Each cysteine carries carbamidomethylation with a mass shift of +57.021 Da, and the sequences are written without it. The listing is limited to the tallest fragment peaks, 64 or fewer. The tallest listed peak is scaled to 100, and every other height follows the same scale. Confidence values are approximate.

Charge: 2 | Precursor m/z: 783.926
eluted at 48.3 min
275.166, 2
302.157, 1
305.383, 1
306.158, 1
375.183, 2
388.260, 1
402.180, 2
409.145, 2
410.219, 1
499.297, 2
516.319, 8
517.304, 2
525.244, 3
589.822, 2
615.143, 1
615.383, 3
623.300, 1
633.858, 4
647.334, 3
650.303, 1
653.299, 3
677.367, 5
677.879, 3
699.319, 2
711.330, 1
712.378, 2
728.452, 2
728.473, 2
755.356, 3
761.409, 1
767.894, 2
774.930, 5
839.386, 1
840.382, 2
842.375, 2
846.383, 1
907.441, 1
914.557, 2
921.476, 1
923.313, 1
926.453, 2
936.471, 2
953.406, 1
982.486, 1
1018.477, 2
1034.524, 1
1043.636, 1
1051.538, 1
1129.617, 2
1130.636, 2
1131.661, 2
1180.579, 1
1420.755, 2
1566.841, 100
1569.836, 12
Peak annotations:
275.17	y2 +QK
388.26	y3 +I
516.32	y4 +Q
615.38	y5 +V
728.47	y6 +L
914.56	y7 +W
1129.62	y9 +SQ
633.86	y10(2+) +H
677.37	y11(2+) +S
525.24	b5
653.30	b6 +Q
839.39	b7 +W
1051.54	b9 +LV
1420.76	b12 +QIQ
499.30	y4-17
1034.52	b9-17
774.93	precursor-18(2+)
1566.84	precursor
402.18	internal SQW
Hits:
1. VNSHSQWLVQIQK: 99%
PTMs: none | Calculated mass: 1565.8314 Da | Explained intensity: 68% | Bonds covered: 11 of 12 | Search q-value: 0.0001 | Order not shown by the fragments: V1-N2

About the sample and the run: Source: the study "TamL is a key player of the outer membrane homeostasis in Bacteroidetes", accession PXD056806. The sample derives from Flavobacterium johnsoniae. Conditions of this sample: medium: CYE medium. Proteolysis: trypsin. These spectra were measured on timsTOF Pro.